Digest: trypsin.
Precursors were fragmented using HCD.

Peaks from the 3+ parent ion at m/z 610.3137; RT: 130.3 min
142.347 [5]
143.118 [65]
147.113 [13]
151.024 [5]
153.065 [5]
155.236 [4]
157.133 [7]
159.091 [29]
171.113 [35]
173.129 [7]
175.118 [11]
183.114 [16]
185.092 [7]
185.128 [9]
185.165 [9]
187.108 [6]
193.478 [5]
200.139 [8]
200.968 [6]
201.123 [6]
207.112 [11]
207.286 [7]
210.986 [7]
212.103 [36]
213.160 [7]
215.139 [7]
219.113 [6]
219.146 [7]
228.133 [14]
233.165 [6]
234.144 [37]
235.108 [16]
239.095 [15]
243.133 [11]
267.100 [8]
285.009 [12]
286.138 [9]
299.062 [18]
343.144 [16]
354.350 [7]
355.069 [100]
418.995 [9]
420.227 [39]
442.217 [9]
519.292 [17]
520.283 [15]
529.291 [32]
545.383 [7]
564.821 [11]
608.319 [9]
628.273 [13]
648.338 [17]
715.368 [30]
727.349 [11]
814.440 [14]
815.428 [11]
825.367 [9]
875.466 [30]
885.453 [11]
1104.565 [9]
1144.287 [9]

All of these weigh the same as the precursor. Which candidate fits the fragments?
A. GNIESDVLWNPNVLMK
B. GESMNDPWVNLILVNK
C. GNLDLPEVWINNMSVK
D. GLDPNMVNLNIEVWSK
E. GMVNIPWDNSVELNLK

The answer is D.

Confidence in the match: 0.99
Explained peaks:
  143.118 a2
  147.113 y1
  159.091 immonium W
  171.113 b2
  234.144 y2
  286.138 b3
  343.144 internal PNM
  420.227 y3
  519.292 y4
  628.273 b6
  648.338 y5
  715.368 y12-NH3²⁺
  727.349 b7
  875.466 y7